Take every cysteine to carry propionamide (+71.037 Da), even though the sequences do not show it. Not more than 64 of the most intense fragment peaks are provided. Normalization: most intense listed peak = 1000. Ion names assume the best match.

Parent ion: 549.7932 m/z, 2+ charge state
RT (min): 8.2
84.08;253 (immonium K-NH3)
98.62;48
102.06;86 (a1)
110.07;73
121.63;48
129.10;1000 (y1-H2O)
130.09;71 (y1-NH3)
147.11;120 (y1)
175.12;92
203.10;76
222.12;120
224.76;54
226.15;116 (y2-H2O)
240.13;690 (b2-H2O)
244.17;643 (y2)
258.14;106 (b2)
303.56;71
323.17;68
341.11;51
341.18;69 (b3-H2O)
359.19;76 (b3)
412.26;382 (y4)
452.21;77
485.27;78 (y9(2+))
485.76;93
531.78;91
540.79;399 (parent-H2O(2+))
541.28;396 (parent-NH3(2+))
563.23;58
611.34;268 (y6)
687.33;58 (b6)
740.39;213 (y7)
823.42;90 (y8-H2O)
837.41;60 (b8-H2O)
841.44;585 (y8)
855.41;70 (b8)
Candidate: EKTEAQPAPK - confident, 99%
Chemical formula: C47H79N13O17; Mass error: +0.1 ppm; Share of listed intensity explained: 85%; Backbone bonds with an ion: 7 of 9; Precursor neutral mass: 1097.572 Da

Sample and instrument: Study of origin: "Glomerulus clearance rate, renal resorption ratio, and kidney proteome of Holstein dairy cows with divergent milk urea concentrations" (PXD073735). The sample was sourced from Bos taurus. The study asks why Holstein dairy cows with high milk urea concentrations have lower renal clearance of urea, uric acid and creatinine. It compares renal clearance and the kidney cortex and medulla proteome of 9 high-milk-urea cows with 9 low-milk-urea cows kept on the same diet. Proteolytic enzyme: trypsin. The mass spectrometer was Q Exactive HF.